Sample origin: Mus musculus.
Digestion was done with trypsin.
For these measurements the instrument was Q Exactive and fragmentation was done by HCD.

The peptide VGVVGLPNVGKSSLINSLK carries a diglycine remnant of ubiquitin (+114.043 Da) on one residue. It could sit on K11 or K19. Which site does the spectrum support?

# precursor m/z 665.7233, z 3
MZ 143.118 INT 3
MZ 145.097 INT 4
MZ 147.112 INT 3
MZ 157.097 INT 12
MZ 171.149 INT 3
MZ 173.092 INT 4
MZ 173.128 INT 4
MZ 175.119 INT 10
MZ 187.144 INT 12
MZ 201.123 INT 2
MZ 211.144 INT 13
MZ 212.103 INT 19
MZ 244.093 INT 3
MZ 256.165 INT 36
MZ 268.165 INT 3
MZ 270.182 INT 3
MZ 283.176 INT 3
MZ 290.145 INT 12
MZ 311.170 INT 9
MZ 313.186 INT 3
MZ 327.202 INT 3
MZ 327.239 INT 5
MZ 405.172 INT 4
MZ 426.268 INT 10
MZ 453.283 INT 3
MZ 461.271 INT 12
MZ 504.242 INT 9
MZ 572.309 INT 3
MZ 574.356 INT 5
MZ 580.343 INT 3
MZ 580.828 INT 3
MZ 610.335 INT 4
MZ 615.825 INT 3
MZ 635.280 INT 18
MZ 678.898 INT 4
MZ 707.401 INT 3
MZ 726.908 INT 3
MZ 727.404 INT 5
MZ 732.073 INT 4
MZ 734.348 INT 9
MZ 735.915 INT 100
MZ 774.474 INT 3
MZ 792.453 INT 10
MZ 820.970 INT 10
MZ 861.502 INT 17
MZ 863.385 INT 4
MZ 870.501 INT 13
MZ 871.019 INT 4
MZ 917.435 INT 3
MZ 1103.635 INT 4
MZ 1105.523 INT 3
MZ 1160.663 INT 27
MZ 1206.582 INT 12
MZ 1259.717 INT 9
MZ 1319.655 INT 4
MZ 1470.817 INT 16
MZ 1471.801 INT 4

When tested against y1 at 147.112, y5 at 574.356 and y7 at 774.474, the placement at K11 holds and the placement at K19 does not. The modification resides on K11; written in full, VGVVGLPNVGK[GG]SSLINSLK.

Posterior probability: 99%
Annotated peaks: 147.112 (y1); 157.097 (b2); 173.128 (int. SL-CO); 201.123 (int. SL); 211.144 (int. LP); 212.103 (int. PN); 256.165 (b3); 268.165 (int. GLP); 270.182 (int. VGL); 311.170 (int. PNV); 313.186 (int. GVVG); 461.271 (y4); 574.356 (y5); 580.828 (y10++); 726.908 (y13-H2O++); 727.404 (y13-NH3++); 735.915 (y13++); 774.474 (y7); 792.453 (y14++); 820.970 (y15++); 861.502 (y8); 870.501 (y16++); 1103.635 (y9); 1160.663 (y10); 1259.717 (y11); 1470.817 (y13)